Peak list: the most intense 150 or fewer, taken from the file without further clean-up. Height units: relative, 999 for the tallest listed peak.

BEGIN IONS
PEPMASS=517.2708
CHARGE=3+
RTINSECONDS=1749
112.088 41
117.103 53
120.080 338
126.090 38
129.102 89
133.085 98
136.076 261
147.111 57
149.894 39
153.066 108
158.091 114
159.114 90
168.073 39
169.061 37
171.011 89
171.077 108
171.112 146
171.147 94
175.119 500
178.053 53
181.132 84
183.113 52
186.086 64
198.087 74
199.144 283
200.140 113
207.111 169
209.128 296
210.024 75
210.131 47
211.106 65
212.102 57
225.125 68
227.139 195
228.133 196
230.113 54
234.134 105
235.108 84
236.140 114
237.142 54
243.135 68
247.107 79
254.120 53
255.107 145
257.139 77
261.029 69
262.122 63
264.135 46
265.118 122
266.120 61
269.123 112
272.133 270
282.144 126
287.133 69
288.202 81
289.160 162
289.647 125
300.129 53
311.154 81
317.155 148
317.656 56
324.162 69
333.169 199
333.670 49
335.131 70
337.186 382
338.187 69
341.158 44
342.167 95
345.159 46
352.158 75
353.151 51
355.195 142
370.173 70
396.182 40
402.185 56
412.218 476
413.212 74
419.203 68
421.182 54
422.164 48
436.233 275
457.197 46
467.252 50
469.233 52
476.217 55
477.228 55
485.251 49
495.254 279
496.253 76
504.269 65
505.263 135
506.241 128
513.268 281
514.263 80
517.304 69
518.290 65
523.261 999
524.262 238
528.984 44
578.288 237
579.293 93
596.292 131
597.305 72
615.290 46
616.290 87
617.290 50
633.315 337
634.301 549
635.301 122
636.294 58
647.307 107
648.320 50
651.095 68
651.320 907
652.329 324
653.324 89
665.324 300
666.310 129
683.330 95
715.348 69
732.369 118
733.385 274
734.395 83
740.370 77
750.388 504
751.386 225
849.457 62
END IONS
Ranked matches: {"(+26.02)-VTQGTTSVVQSFNR": "90%"}
Mods: an acetaldehyde adduct on the N-terminus
Error: +0.6 ppm
Share of listed intensity explained: 56%
Backbone bonds with an ion: 12 of 13
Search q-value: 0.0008
Peak identities:
175.119  y1+
289.160  y2+
436.233  y3+
523.261  y4+
651.320  y5+
750.388  y6+
849.457  y7+
126.090  b1+
227.139  b2+
355.195  b3+
412.218  b4+
513.268  b5+
158.091  y1-NH3+
272.133  y2-NH3+
419.203  y3-NH3+
506.241  y4-NH3+
633.315  y5-H2O+
634.301  y5-NH3+
317.155  y5-H2O++
653.324  y12-H2O++
209.128  b2-H2O+
337.186  b3-H2O+
495.254  b5-H2O+
683.330  b7-H2O+
199.144  a2+
186.086  int QG
200.140  int VQ-CO
207.111  int SF-CO
212.102  int TQ-H2O
228.133  int VQ
230.113  int TQ
235.108  int SF
269.123  int TQG-H2O
287.133  int TQG
112.088  Imm-R-NH3
120.080  Imm-F
210.131  b2-H2O+ M+1
317.656  y5-H2O++ M+1
338.187  b3-H2O+ M+1
496.253  b5-H2O+ M+1
524.262  y4+ M+1
635.301  y5-NH3+ M+1
751.386  y6+ M+1

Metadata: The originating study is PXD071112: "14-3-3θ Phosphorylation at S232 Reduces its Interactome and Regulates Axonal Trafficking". Organism(s): Mus musculus. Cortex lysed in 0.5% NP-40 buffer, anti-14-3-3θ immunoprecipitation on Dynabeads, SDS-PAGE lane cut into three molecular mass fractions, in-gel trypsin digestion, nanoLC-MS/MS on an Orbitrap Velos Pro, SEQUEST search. Experimental condition: material: cerebral cortex; genotype: Cre control; sex: male; time: 3 months of age; extract: anti-14-3-3θ immunoprecipitation. The protein sample was treated with trypsin for digestion. The peptide ions were fragmented by HCD; the mass spectrometer was LTQ Orbitrap Velos.